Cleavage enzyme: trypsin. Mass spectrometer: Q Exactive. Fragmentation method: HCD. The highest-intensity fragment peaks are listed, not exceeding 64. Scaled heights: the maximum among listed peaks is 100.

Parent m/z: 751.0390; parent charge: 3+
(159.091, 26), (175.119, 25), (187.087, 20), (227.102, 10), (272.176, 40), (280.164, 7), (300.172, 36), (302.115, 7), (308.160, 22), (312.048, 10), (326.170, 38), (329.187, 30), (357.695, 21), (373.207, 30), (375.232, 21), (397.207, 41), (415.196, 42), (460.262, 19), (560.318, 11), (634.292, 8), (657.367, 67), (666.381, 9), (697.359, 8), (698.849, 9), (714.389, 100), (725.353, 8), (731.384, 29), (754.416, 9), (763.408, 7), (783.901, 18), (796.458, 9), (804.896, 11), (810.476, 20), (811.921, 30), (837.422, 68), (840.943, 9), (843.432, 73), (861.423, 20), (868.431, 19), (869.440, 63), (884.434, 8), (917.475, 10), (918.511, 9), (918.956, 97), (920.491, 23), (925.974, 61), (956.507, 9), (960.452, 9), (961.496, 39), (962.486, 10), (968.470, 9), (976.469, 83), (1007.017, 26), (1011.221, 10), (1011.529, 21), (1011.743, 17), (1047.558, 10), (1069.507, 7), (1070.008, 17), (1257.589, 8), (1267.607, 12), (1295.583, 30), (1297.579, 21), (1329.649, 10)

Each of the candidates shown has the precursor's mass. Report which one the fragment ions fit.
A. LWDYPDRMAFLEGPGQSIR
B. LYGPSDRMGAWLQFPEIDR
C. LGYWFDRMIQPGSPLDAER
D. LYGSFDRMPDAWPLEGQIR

Selected: A, LWDYPDRMAFLEGPGQSIR. Count the b and y ions that match: 17 for A, 2 for B, 2 for C and 2 for D.

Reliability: confident, 99%
Peak identities: {"175.119": "y1", "375.232": "y3", "560.318": "y5", "657.367": "y6", "329.187": "y6++", "714.389": "y7", "357.695": "y7++", "843.432": "y8", "956.507": "y9", "731.384": "y13++", "837.422": "y15++", "918.956": "y16++", "976.469": "y17++", "1069.507": "y18++", "300.172": "b2", "415.196": "b3", "1295.583": "b10", "697.359": "y7-NH3", "272.176": "a2", "302.115": "internal-WD", "397.207": "internal-LEGP", "159.091": "imm(W)", "1070.008": "y18++ iso1"}